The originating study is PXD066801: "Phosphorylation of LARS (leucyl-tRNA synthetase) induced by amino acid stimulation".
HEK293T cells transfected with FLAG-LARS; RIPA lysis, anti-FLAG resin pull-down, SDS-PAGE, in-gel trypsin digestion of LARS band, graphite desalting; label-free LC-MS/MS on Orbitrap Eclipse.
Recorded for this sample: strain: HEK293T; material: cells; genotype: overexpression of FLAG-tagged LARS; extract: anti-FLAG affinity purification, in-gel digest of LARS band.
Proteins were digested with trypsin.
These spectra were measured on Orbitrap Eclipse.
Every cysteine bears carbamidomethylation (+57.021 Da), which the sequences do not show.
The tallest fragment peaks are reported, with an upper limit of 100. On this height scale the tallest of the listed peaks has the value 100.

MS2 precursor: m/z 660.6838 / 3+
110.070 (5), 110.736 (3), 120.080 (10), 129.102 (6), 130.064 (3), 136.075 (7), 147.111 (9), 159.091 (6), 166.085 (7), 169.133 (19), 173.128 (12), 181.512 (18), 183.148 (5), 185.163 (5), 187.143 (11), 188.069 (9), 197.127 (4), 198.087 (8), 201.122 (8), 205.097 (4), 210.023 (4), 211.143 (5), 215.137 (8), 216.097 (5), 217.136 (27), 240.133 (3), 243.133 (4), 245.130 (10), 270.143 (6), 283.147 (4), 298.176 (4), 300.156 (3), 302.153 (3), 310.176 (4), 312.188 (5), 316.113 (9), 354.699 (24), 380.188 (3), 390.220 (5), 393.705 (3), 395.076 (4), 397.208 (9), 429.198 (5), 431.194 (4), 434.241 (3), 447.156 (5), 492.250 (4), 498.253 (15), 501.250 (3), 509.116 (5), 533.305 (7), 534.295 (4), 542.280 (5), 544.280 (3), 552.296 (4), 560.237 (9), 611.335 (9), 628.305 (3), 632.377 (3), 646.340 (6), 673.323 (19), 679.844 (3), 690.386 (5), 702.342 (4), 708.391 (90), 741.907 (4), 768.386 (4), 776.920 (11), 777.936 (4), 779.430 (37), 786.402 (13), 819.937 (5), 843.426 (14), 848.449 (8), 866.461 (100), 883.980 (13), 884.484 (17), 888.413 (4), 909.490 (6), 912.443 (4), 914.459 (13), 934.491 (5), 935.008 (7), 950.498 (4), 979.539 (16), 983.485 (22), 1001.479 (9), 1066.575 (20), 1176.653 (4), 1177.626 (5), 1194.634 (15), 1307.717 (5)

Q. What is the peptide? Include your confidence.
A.
  LMGEEILGASLSAPLTSYK - 0.99

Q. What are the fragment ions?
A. [(129.102, "y1-H2O"), (136.075, "imm(Y)"), (147.111, "y1"), (173.128, "internal SL-CO"), (183.148, "internal PL-CO"), (187.143, "internal LT-CO"), (197.127, "internal LT-H2O"), (198.087, "internal GAS-H2O"), (201.122, "internal SL"), (211.143, "internal PL"), (215.137, "internal LT"), (216.097, "internal GAS"), (217.136, "a2"), (243.133, "internal EI"), (245.130, "b2"), (302.153, "b3"), (310.176, "y2"), (312.188, "internal PLT"), (316.113, "internal GEE"), (354.699, "y6^2"), (380.188, "y3-NH3"), (390.220, "y7^2"), (397.208, "y3"), (429.198, "internal GEEI"), (431.194, "b4"), (447.156, "internal MGEE"), (498.253, "y4"), (560.237, "b5"), (611.335, "y5"), (673.323, "b6"), (690.386, "y6-H2O"), (708.391, "y6"), (768.386, "b7-H2O"), (779.430, "y7"), (786.402, "b7"), (843.426, "b8"), (848.449, "y8-H2O"), (866.461, "y8"), (914.459, "b9"), (979.539, "y9"), (983.485, "b10-H2O"), (1001.479, "b10"), (1066.575, "y10"), (1177.626, "y12-NH3"), (1194.634, "y12"), (1307.717, "y13")]